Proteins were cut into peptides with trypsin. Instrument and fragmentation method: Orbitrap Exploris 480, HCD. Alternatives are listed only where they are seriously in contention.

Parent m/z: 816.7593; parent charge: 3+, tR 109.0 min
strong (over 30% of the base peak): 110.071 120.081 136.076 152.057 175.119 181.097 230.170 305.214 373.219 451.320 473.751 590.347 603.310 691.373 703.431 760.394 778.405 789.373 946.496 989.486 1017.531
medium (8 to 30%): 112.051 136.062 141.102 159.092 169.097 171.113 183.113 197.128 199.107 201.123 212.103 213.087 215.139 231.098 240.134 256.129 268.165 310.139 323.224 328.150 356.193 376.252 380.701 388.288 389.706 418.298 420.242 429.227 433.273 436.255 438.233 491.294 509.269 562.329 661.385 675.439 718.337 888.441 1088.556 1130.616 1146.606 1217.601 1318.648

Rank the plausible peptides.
{"(tmtpro)-WAESPAALTEVTVADTEPTR": "99%"}

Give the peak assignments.
b4 778.405, y5 603.310, y1 175.119, y9 989.486, b4-H2O 760.394, b7 1017.531, b3 691.373, y7 789.373, b6 946.496, y3 373.219, whole tag 305.214, int PT-H2O 181.097, y3-NH3 356.193, int PA 169.097, int TE 231.098, y8 888.441, y6 718.337, y10 1088.556, b2 562.329, int PAA 240.134, int TEP-H2O 310.139, int VT 201.123, int PT 199.107, int TE-H2O 213.087, imm W 159.092, y11 1217.601, int LT-H2O 197.128, b1 491.294, int PA-CO 141.102, int TEP 328.150, y12 1318.648, b8 1130.616, int VT-H2O 183.113, int LT 215.139, int SPA 256.129, int VA 171.113

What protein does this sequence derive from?
Piezo-type mechanosensitive ion channel component 1 (PIEZO1, Q92508), residues 541 to 560.

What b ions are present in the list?
b1, b2, b3, b4, b6, b7 and b8.